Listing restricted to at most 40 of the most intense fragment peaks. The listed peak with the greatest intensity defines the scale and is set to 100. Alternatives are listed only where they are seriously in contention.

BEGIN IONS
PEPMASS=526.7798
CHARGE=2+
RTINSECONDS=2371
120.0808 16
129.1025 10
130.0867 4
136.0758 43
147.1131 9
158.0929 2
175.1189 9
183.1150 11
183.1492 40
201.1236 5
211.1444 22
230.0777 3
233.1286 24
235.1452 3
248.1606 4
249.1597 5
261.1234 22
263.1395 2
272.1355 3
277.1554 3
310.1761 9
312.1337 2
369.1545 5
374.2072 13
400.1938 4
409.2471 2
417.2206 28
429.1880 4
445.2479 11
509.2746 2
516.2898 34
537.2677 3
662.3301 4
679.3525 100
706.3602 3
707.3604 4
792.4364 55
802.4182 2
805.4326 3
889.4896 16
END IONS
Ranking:
#1 YPIYVGANR [99%]
Modifications: none; Elemental formula: C49H73N13O13; Precursor error: -0.0 ppm; Explained intensity: 82%; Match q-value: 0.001; Residues the ladder does not order: G6-N8
Annotated peaks:
| m/z | ion |
|---|---|
| 136.0758 | immonium Y |
| 158.0929 | y1-NH3 |
| 175.1189 | y1 |
| 183.1492 | internal PI-CO |
| 211.1444 | internal PI |
| 233.1286 | a2 |
| 235.1452 | internal YV-CO |
| 249.1597 | internal IY-CO |
| 261.1234 | b2 |
| 263.1395 | internal YV |
| 272.1355 | y2-NH3 |
| 277.1554 | internal IY |
| 374.2072 | b3 |
| 400.1938 | y4-NH3 |
| 417.2206 | y4 |
| 445.2479 | y8²⁺ |
| 509.2746 | a4 |
| 516.2898 | y5 |
| 537.2677 | b4 |
| 662.3301 | y6-NH3 |
| 679.3525 | y6 |
| 792.4364 | y7 |
| 889.4896 | y8 |

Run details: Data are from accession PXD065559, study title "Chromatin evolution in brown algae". Sample conditions: organism: Undaria pinnatifida; medium: Provasoli enriched seawater; extract: acid-extracted histones, in-gel trypsin digest; method: Orbitrap Astral, data-dependent acquisition. Protease used: trypsin. Fragmentation was done with HCD.